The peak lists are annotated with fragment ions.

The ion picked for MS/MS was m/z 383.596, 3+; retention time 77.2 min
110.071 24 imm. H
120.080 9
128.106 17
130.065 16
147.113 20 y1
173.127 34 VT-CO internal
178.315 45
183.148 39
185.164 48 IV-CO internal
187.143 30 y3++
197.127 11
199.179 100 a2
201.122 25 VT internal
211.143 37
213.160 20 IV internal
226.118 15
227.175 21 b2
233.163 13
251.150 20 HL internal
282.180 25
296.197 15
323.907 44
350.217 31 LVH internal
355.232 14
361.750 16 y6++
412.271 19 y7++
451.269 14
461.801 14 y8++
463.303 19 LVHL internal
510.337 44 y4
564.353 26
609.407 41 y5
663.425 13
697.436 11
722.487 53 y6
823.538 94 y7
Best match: IIVTLVHLLK [0.99]
Modified residues: none
Theoretical neutral mass: 1147.7693 Da
Neutral mass: 1147.766 Da
Order taken from the database: none

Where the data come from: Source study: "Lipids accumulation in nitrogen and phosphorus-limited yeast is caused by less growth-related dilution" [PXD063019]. The study covers Yarrowia lipolytica and Rhodotorula toruloides. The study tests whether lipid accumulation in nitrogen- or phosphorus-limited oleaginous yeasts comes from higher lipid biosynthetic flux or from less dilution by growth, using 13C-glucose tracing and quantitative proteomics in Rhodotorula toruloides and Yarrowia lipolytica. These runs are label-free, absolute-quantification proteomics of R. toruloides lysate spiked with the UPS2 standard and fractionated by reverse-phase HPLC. Recorded for this sample: strain: IFO0880; material: cells; method: label-free data-dependent acquisition, Orbitrap Fusion Lumos. Protease used: trypsin. Fragmentation type: HCD.